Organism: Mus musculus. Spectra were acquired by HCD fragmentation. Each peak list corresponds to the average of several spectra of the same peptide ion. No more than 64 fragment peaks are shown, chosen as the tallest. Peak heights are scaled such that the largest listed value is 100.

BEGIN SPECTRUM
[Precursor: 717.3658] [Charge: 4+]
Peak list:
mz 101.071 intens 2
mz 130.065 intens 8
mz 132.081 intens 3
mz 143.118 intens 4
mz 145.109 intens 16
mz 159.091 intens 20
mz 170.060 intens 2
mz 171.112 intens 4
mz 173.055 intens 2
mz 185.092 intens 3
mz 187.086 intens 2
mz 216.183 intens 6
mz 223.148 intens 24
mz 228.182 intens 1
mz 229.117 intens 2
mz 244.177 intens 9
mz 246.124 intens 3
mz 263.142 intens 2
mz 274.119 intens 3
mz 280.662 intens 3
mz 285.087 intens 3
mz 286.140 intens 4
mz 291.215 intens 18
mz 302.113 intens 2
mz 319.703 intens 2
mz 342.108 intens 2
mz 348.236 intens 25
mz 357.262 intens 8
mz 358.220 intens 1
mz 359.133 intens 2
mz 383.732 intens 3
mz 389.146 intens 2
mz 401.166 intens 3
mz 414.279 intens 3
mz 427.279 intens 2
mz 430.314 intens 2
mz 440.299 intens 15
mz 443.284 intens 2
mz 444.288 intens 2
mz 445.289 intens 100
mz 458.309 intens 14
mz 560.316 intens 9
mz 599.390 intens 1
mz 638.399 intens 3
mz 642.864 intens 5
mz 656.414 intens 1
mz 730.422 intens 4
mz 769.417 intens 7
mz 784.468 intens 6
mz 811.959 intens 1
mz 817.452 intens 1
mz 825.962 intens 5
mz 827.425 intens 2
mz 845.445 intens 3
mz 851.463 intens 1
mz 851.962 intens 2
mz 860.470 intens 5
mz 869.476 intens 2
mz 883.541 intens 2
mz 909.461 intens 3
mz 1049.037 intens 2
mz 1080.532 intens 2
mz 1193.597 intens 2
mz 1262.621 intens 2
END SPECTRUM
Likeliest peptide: [iTRAQ4plex]-VLTPTQVMNRPSS[Phospho]ISWDGLDPGK[iTRAQ4plex] [possible] / [iTRAQ4plex]-VLTPTQVMNRPS[Phospho]SISWDGLDPGK[iTRAQ4plex] [possible]
These differ only in where the modification sits.
Taxon: Mus musculus
Fragment matches, assuming the first: 101.071 = imm(Q), 143.118 = internal GL-CO, 145.109 = intact tag, 159.091 = imm(W), 171.112 = internal GL, 173.055 = internal DG, 185.092 = internal PS, 216.183 = a1, 223.148 = y3++, 229.117 = internal LD, 244.177 = b1, 246.124 = internal SW-CO, 274.119 = internal SW, 280.662 = y4++, 286.140 = internal DGL, 291.215 = y1, 302.113 = internal WD, 348.236 = y2, 357.262 = b2, 359.133 = internal WDG, 389.146 = internal SWD, 401.166 = internal DGLD, 427.279 = y3-H2O, 430.314 = a3, 440.299 = b3-H2O, 445.289 = y3, 458.309 = b3, 560.316 = y4, 638.399 = b5-H2O, 642.864 = b10++, 656.414 = b5, 730.422 = y6, 769.417 = b13-H3PO4++, 784.468 = b6, 825.962 = b14-H3PO4++, 845.445 = y7, 869.476 = b15-H3PO4++, 883.541 = b7, 909.461 = b15-H2O++